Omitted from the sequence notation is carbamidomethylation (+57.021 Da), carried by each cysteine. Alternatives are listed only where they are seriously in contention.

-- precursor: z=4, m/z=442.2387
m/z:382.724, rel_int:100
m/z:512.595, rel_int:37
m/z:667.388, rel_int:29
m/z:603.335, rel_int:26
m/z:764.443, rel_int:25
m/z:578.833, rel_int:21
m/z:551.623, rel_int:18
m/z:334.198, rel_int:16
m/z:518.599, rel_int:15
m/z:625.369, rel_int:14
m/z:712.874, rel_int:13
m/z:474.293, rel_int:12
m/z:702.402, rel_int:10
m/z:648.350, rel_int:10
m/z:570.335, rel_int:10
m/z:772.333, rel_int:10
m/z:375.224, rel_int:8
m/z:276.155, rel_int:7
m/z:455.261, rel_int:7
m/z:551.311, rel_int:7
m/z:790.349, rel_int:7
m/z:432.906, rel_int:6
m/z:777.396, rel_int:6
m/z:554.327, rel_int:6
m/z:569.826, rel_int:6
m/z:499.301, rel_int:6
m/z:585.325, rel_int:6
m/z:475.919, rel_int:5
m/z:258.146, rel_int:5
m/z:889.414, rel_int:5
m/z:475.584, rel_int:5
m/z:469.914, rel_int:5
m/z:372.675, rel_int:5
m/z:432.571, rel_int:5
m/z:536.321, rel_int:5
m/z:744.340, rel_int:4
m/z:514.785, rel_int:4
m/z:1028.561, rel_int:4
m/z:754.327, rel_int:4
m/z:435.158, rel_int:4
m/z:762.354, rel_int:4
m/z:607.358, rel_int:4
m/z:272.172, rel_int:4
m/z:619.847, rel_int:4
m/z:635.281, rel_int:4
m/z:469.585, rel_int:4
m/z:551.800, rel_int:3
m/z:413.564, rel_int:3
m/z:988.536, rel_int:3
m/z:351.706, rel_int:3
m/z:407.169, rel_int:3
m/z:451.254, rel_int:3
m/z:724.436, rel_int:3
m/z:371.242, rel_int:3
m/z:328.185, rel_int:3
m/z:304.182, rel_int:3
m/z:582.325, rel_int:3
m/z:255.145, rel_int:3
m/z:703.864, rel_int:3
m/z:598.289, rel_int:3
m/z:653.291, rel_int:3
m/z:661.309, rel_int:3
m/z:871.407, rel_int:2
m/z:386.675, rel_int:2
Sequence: LVEEGHLSHPPAQVPR
Probability correct: 99%
Mods: none
Chemical formula: C78H124N24O23
Error: -0.8 ppm
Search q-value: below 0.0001
Protein's organism: Myxococcus xanthus
Observed mass: 1764.926 Da
Order not shown by the fragments: P15-R16
Fragment matches:
m/z:382.724, rel_int:100, ann:y7++
m/z:512.595, rel_int:37, ann:none
m/z:667.388, rel_int:29, ann:y6
m/z:603.335, rel_int:26, ann:none
m/z:764.443, rel_int:25, ann:y7
m/z:578.833, rel_int:21, ann:none
m/z:551.623, rel_int:18, ann:y15+++
m/z:334.198, rel_int:16, ann:y6++
m/z:518.599, rel_int:15, ann:y14+++
m/z:625.369, rel_int:14, ann:none
m/z:712.874, rel_int:13, ann:y13++
m/z:474.293, rel_int:12, ann:none
m/z:702.402, rel_int:10, ann:none
m/z:648.350, rel_int:10, ann:y12++
m/z:570.335, rel_int:10, ann:y5
m/z:772.333, rel_int:10, ann:none
m/z:375.224, rel_int:8, ann:none
m/z:276.155, rel_int:7, ann:none
m/z:455.261, rel_int:7, ann:none
m/z:551.311, rel_int:7, ann:y10++
m/z:790.349, rel_int:7, ann:none
m/z:432.906, rel_int:6, ann:y12+++ isotope
m/z:777.396, rel_int:6, ann:y14++
m/z:554.327, rel_int:6, ann:none
m/z:569.826, rel_int:6, ann:none
m/z:499.301, rel_int:6, ann:y4
m/z:585.325, rel_int:6, ann:none
m/z:475.919, rel_int:5, ann:y13+++ isotope
m/z:258.146, rel_int:5, ann:none
m/z:889.414, rel_int:5, ann:none
m/z:475.584, rel_int:5, ann:y13+++
m/z:469.914, rel_int:5, ann:none
m/z:372.675, rel_int:5, ann:none
m/z:432.571, rel_int:5, ann:y12+++
m/z:536.321, rel_int:5, ann:none
m/z:744.340, rel_int:4, ann:none
m/z:514.785, rel_int:4, ann:none
m/z:1028.561, rel_int:4, ann:none
m/z:754.327, rel_int:4, ann:none
m/z:435.158, rel_int:4, ann:none
m/z:762.354, rel_int:4, ann:none
m/z:607.358, rel_int:4, ann:none
m/z:272.172, rel_int:4, ann:y2
m/z:619.847, rel_int:4, ann:y11++
m/z:635.281, rel_int:4, ann:none
m/z:469.585, rel_int:4, ann:none
m/z:551.800, rel_int:3, ann:none
m/z:413.564, rel_int:3, ann:y11+++
m/z:988.536, rel_int:3, ann:y9
m/z:351.706, rel_int:3, ann:none
m/z:407.169, rel_int:3, ann:none
m/z:451.254, rel_int:3, ann:y8++
m/z:724.436, rel_int:3, ann:none
m/z:371.242, rel_int:3, ann:y3
m/z:328.185, rel_int:3, ann:none
m/z:304.182, rel_int:3, ann:none
m/z:582.325, rel_int:3, ann:none
m/z:255.145, rel_int:3, ann:y2-NH3
m/z:703.864, rel_int:3, ann:y13-H2O++
m/z:598.289, rel_int:3, ann:none
m/z:653.291, rel_int:3, ann:none
m/z:661.309, rel_int:3, ann:none
m/z:871.407, rel_int:2, ann:none
m/z:386.675, rel_int:2, ann:none

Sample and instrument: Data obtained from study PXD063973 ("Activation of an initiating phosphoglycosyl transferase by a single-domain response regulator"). The specimen is from Myxococcus xanthus DK 1622. Conditions of this sample: strain: DK1622 background; material: cells. Digestion protease: trypsin. MS instrument: Orbitrap Exploris 480 | fragmentation: HCD.